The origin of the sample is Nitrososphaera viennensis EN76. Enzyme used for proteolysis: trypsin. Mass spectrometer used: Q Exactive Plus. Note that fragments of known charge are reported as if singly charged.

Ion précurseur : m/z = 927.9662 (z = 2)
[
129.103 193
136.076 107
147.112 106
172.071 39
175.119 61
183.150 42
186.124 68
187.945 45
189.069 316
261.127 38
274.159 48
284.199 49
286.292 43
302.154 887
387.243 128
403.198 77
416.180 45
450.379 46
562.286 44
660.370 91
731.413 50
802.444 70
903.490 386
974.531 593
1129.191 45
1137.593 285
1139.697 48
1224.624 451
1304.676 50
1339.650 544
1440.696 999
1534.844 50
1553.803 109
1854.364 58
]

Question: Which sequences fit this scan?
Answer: MGIITDSYATAASVVAER (0.99)

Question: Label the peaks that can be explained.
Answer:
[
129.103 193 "unassigned"
136.076 107 "imm(Y)"
147.112 106 "unassigned"
172.071 39 "unassigned"
175.119 61 "y1"
183.150 42 "unassigned"
186.124 68 "unassigned"
187.945 45 "unassigned"
189.069 316 "b2"
261.127 38 "unassigned"
274.159 48 "a3"
284.199 49 "int. GII"
286.292 43 "unassigned"
302.154 887 "b3"
387.243 128 "unassigned"
403.198 77 "unassigned"
416.180 45 "unassigned"
450.379 46 "unassigned"
562.286 44 "unassigned"
660.370 91 "y6"
731.413 50 "y7"
802.444 70 "y8"
903.490 386 "y9"
974.531 593 "y10"
1129.191 45 "unassigned"
1137.593 285 "y11"
1139.697 48 "unassigned"
1224.624 451 "y12"
1304.676 50 "unassigned"
1339.650 544 "y13"
1440.696 999 "y14"
1534.844 50 "unassigned"
1553.803 109 "y15"
1854.364 58 "unassigned"
]

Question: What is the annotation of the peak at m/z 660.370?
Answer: At m/z 660.370: y6, corresponding to the last 6 residues (SVVAER), charge 1+.

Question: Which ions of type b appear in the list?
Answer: b2 and b3.

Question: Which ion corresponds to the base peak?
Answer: m/z 1440.696 = y14; the last 14 residues (TDSYATAASVVAER), charge 1+.